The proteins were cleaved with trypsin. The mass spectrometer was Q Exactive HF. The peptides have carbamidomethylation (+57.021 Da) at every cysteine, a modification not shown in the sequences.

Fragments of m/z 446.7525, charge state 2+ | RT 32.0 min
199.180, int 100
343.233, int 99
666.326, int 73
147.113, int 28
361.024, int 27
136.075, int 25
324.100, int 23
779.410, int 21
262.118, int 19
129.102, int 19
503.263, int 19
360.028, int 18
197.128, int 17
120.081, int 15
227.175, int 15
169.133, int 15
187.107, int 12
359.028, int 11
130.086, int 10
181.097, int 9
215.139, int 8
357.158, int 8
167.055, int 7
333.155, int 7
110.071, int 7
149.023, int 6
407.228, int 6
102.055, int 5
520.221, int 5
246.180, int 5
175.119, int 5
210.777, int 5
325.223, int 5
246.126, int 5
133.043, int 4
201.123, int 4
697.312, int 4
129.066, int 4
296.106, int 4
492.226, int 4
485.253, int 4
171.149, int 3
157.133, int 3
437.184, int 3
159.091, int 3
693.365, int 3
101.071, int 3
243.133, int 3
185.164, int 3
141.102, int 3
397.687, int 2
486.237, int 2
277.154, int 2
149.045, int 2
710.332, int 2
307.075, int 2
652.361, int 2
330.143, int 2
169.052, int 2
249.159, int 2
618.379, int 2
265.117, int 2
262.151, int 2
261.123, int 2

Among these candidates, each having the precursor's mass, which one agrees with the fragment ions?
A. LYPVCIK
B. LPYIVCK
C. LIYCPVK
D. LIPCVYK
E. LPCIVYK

Option C. The b and y ion matches total 3 for A, 2 for B, 7 for C, 4 for D and 2 for E.

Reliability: 0.99
Ions assigned: y1 at 147.113 | y2 at 246.180 | y3 at 343.233 | y4 at 503.263 | y5 at 666.326 | y6 at 779.410 | b2 at 227.175 | y1-H2O at 129.102 | y1-NH3 at 130.086 | y3-H2O at 325.223 | y4-H2O at 485.253 | y4-NH3 at 486.237 | a2 at 199.180 | PV-CO internal at 169.133 | PV internal at 197.128 | IY-CO internal at 249.159 | IY internal at 277.154 | YC-CO internal at 296.106 | YC internal at 324.100 | CPV internal at 357.158 | IYC internal at 437.184 | YCPV internal at 520.221 | immonium C(cam) at 133.043 | immonium Y at 136.075